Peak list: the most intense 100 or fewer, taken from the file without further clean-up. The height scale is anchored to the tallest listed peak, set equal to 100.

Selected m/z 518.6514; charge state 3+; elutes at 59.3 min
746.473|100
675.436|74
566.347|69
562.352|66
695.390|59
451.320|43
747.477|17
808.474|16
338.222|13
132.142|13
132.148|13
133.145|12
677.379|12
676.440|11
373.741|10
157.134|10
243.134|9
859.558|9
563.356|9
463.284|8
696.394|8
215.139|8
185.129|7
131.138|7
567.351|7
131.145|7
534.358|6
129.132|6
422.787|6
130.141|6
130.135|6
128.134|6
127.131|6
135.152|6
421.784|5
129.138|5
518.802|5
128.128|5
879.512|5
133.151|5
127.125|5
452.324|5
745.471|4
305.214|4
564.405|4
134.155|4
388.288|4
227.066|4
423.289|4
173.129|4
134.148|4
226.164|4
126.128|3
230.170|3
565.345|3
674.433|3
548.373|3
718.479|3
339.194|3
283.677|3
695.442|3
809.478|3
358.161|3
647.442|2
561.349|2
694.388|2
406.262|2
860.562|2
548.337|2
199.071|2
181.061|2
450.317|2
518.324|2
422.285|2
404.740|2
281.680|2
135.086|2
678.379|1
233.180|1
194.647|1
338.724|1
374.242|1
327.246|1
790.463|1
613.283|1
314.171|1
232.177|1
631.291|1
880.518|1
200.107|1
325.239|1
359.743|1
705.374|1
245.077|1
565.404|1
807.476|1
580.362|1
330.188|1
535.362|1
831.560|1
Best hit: [TMTpro]-TGVLALEDK[TMTpro]
P(correct): 0.99
Molecular formula: C57[13C]14H122N12[15N]4O21 | Calculated mass: 1552.9322 Da | Mass error: +0.1 ppm | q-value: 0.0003 | Measured neutral mass: 1552.932 Da | Peptide ends: one end was not made by the enzyme
Labelled peaks: 746.473 b5, 675.436 b4, 566.347 y2, 562.352 b3, 695.390 y3, 451.320 y1, 747.477 b5 13C, 808.474 y4, 132.142 tag reporter, 132.148 tag reporter, 133.145 tag reporter, 677.379 y3-H2O, 676.440 b4 13C, 157.134 int(LA-CO), 243.134 int(LE), 859.558 b6, 563.356 b3 13C, 463.284 b2, 696.394 y3 13C, 215.139 int(LE-CO), 185.129 int(LA), 131.138 tag reporter, 567.351 y2 13C, 131.145 tag reporter, 534.358 a3, 129.132 tag reporter, 130.141 tag reporter, 130.135 tag reporter, 128.134 tag reporter, 127.131 tag reporter, 135.152 tag reporter, 129.138 tag reporter, 128.128 tag reporter, 879.512 y5, 133.151 tag reporter, 127.125 tag reporter, 452.324 y1 13C, 305.214 cleaved tag, 134.155 tag reporter, 227.066 int(ED-H2O), 134.148 tag reporter, 226.164 y1^2+, 126.128 tag reporter, 718.479 a5, 339.194 y3-H2O^2+, 283.677 y2^2+, 809.478 y4 13C, 358.161 int(LED), 647.442 a4, 406.262 b1, 860.562 b6 13C, 548.337 y2-H2O, 404.740 y4^2+, 678.379 y3-H2O 13C, 790.463 y4-H2O, 314.171 int(ALE), 880.518 y5 13C, 245.077 int(ED), 535.362 a3 13C, 831.560 a6

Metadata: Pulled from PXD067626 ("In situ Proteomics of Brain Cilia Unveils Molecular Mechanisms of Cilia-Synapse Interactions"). The sample comes from Mus musculus. Proteins were subjected to digestion with trypsin. Peptides were fragmented with HCD.